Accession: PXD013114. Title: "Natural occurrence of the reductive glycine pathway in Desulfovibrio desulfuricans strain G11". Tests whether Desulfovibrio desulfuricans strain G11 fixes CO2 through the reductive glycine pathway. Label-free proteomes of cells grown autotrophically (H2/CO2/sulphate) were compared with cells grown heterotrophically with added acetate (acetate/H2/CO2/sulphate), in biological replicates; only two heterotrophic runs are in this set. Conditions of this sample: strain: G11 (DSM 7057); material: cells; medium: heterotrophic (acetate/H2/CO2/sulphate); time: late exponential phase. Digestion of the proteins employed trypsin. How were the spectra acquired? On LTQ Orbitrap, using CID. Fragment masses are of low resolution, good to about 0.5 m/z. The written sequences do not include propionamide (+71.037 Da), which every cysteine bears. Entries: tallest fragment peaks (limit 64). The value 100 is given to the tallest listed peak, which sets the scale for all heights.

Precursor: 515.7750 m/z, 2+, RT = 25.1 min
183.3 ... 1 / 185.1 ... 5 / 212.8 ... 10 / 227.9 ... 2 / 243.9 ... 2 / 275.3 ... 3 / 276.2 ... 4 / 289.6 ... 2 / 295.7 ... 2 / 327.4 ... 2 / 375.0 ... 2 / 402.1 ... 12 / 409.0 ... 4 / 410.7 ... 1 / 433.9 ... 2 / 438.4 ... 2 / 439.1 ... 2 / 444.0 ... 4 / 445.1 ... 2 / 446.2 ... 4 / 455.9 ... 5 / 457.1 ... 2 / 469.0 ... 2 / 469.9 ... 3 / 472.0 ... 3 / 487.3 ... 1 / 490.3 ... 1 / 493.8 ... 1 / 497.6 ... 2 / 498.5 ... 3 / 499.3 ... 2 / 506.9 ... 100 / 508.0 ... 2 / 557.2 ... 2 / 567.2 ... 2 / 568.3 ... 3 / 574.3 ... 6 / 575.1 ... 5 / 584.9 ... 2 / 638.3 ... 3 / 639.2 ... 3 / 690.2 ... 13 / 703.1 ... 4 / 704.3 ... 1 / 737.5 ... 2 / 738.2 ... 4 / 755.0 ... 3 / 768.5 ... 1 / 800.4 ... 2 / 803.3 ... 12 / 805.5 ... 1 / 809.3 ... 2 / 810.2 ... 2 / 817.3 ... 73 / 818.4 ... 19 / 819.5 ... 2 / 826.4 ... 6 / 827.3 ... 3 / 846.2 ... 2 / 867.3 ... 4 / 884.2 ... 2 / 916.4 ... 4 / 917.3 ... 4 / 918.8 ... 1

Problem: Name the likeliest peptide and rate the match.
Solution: QVIDEAVEK (prob. 0.99)

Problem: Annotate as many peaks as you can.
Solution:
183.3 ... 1 ? / 185.1 ... 5 ? / 212.8 ... 10 ? / 227.9 ... 2 ? / 243.9 ... 2 ? / 275.3 ... 3 ? / 276.2 ... 4 ? / 289.6 ... 2 ? / 295.7 ... 2 ? / 327.4 ... 2 ? / 375.0 ... 2 ? / 402.1 ... 12 y7(2+) / 409.0 ... 4 ? / 410.7 ... 1 ? / 433.9 ... 2 ? / 438.4 ... 2 ? / 439.1 ... 2 b4-17 / 444.0 ... 4 ? / 445.1 ... 2 ? / 446.2 ... 4 y4 / 455.9 ... 5 b4 / 457.1 ... 2 ? / 469.0 ... 2 ? / 469.9 ... 3 ? / 472.0 ... 3 ? / 487.3 ... 1 ? / 490.3 ... 1 ? / 493.8 ... 1 ? / 497.6 ... 2 ? / 498.5 ... 3 ? / 499.3 ... 2 ? / 506.9 ... 100 prec-18(2+) / 508.0 ... 2 ? / 557.2 ... 2 ? / 567.2 ... 2 ? / 568.3 ... 3 b5-17 / 574.3 ... 6 ? / 575.1 ... 5 ? / 584.9 ... 2 ? / 638.3 ... 3 b6-18 / 639.2 ... 3 b6-17 / 690.2 ... 13 y6 / 703.1 ... 4 ? / 704.3 ... 1 ? / 737.5 ... 2 ? / 738.2 ... 4 b7-17 / 755.0 ... 3 ? / 768.5 ... 1 ? / 800.4 ... 2 ? / 803.3 ... 12 y7 / 805.5 ... 1 ? / 809.3 ... 2 ? / 810.2 ... 2 ? / 817.3 ... 73 ? / 818.4 ... 19 ? / 819.5 ... 2 ? / 826.4 ... 6 ? / 827.3 ... 3 ? / 846.2 ... 2 ? / 867.3 ... 4 b8-17 / 884.2 ... 2 ? / 916.4 ... 4 ? / 917.3 ... 4 ? / 918.8 ... 1 ?

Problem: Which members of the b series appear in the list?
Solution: b4.

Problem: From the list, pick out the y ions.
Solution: y4, y6 and y7.

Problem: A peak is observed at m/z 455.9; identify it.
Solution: What appears at m/z 455.9 is b4, namely the first 4 residues (QVID), charge 1+.